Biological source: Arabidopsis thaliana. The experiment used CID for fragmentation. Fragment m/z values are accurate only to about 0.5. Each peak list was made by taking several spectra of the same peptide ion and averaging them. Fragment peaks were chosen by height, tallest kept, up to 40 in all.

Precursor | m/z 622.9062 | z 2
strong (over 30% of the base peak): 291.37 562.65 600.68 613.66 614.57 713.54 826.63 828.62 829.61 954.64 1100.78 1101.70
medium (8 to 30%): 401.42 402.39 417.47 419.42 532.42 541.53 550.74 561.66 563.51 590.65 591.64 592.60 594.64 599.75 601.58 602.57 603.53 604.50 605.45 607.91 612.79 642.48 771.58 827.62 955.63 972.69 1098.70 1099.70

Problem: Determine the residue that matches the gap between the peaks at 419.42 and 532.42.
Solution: The spacing comes out at 113.00. That corresponds to leucine or isoleucine (L/I), residue mass 113.08.

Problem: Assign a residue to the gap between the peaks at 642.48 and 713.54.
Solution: Taking the difference yields 71.06, in agreement with alanine (A), residue mass 71.04.

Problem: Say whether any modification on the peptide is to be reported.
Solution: Yes (an iTRAQ 4-plex tag on the N-terminus, an iTRAQ 4-plex tag on K1 and an iTRAQ 4-plex tag on K8).

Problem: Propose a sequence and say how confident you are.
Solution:
  [iTRAQ4plex]-K[iTRAQ4plex]GPAAIQK[iTRAQ4plex] (99%)

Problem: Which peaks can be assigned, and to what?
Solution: {"291.37": "y1", "419.42": "y2", "532.42": "y3", "603.53": "y4", "771.58": "y6", "828.62": "y7", "417.47": "b1", "642.48": "b4", "713.54": "b5", "826.63": "b6", "954.64": "b7", "401.42": "y2-H2O", "402.39": "y2-NH3", "613.66": "p-H2O++", "827.62": "b6 isotope", "829.61": "y7 isotope", "955.63": "b7 isotope"}

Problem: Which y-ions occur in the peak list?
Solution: y1, y2, y3, y4, y6 and y7.